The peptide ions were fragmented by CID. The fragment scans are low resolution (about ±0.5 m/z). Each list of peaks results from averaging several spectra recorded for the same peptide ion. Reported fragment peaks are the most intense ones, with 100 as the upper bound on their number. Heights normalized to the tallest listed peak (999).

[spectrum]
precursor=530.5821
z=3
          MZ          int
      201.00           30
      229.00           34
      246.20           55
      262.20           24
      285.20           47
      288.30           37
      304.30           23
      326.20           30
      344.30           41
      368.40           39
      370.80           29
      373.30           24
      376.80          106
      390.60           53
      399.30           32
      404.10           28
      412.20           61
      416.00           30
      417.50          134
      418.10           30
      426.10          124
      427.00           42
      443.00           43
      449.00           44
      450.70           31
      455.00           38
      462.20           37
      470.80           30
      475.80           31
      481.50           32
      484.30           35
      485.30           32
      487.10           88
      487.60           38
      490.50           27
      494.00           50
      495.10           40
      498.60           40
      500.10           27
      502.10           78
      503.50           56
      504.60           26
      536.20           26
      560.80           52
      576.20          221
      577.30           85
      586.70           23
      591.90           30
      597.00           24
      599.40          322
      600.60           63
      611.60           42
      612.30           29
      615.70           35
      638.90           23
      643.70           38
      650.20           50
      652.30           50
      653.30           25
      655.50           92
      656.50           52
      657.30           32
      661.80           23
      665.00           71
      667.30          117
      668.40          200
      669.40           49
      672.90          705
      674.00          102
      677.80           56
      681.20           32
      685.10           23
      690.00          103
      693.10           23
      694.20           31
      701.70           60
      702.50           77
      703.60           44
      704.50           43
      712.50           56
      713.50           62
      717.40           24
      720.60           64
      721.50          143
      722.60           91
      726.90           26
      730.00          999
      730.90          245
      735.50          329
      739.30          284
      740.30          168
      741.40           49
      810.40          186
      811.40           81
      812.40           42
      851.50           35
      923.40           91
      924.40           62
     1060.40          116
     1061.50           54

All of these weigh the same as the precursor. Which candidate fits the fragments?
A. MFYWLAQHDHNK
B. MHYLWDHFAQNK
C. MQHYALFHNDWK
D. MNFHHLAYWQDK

The answer is D. Count the b and y ions that match: 9 for A, 6 for B, 3 for C and 19 for D.

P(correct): 0.99
Fragment matches: 730.00 is y11^2, 672.90 is y10^2, 599.40 is y9^2, 739.30 is y5, 576.20 is y4, 810.40 is y6, 740.30 is y5+i, 426.10 is b7^2, 667.30 is b5, 1060.40 is y8, 923.40 is y7, 487.10 is y11^3, 577.30 is y4+i, 811.40 is y6+i, 924.40 is y7+i, 1061.50 is y8+i, 650.20 is b5-NH3, 462.20 is y7^2, 229.00 is b2-NH3